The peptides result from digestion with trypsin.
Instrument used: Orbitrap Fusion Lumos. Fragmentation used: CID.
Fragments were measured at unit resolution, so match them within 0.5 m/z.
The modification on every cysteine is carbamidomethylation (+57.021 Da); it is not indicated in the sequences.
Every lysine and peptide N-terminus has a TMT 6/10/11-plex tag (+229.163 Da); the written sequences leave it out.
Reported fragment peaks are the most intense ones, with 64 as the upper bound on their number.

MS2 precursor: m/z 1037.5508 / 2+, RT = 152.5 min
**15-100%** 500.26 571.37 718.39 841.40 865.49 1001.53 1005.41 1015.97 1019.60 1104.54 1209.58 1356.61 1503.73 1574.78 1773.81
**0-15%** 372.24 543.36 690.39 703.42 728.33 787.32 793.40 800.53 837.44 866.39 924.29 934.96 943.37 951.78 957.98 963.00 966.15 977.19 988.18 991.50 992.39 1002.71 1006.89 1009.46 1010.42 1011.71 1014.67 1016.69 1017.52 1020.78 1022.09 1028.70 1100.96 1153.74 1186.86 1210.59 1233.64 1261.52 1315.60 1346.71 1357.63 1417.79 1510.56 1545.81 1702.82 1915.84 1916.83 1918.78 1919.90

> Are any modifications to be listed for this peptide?
Negative.

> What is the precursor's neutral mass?
2073.087 Da, found by subtracting 1.00728 from the m/z and multiplying the difference by 2.

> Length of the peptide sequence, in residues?
18 residues in total.

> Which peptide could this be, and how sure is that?
AAQAFFPAAELAQAGPER
Match confidence: 99%
Next best: nothing close

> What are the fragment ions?
372.24 [b2], 500.26 [b3], 543.36 [a4], 571.37 [b4], 690.39 [a5], 718.39 [b5], 728.33 [y7], 837.44 [a6], 841.40 [y8], 865.49 [b6], 866.39 [b6 13C], 1005.41 [a8], 1028.70 [parent-H2O^2], 1104.54 [b9], 1209.58 [y12], 1210.59 [y12 13C], 1233.64 [b10], 1346.71 [b11], 1356.61 [y13], 1357.63 [y13 13C], 1417.79 [b12], 1503.73 [y14], 1545.81 [b13], 1574.78 [y15], 1702.82 [y16], 1773.81 [y17]

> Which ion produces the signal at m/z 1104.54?
The annotation at m/z 1104.54 is b9, which stands for the first 9 residues (AAQAFFPAA), charge 1+.

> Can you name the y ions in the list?
y7, y8, y12, y13, y14, y15, y16 and y17.

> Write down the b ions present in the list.
b2, b3, b4, b5, b6, b9, b10, b11, b12 and b13.